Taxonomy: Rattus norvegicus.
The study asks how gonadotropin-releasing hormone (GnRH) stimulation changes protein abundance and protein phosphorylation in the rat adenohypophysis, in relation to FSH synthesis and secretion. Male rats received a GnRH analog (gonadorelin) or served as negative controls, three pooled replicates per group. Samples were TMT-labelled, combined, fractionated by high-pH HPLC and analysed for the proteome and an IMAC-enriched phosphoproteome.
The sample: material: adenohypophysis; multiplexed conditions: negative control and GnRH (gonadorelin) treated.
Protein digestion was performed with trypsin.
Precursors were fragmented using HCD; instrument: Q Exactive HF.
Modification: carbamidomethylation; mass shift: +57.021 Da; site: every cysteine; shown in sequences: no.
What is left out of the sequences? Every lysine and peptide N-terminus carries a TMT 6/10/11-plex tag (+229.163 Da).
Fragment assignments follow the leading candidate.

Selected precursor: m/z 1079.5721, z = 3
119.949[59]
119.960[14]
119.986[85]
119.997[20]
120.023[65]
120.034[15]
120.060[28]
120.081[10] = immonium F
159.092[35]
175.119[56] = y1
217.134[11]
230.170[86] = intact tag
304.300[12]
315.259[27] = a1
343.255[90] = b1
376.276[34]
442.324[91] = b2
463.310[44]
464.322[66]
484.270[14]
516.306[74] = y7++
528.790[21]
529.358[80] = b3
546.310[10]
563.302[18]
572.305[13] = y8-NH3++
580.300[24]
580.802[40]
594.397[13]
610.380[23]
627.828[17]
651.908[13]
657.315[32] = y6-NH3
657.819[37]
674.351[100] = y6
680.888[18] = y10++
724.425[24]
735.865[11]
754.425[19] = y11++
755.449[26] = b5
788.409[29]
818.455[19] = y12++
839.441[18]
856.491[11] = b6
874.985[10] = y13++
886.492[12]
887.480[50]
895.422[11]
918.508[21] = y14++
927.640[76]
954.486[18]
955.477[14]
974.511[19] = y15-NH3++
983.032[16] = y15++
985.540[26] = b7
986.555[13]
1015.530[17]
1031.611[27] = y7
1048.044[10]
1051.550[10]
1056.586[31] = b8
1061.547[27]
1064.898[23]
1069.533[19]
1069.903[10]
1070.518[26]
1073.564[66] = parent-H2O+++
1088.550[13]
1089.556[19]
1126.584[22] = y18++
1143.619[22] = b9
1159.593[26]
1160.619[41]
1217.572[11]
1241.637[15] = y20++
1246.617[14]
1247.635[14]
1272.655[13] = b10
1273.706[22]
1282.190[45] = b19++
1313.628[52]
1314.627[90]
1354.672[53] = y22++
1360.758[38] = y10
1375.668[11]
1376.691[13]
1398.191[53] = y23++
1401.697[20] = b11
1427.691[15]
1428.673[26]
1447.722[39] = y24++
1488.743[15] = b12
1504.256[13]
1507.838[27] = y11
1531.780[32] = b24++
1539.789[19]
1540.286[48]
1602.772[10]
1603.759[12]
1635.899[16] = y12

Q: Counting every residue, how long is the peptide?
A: 25 amino acid residues.

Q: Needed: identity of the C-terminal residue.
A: Arginine [R].

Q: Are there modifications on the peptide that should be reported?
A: None.

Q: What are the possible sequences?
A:
1. LVSPETEASEESLQFSLEKPTTAER (0.99)
Likely interfering peptide: TSQQNVSNASEGSTWNPFDDDNFSK (3+, m/z 1078.51): y1 = 376.276, y2 = 463.310, b3 = 546.310, y3 = 610.380, y4 = 724.425, b5 = 788.409, b6 = 887.480, b8 = 1088.550, b9 = 1159.593, b10 = 1246.617, y9 = 1313.628, b11 = 1375.668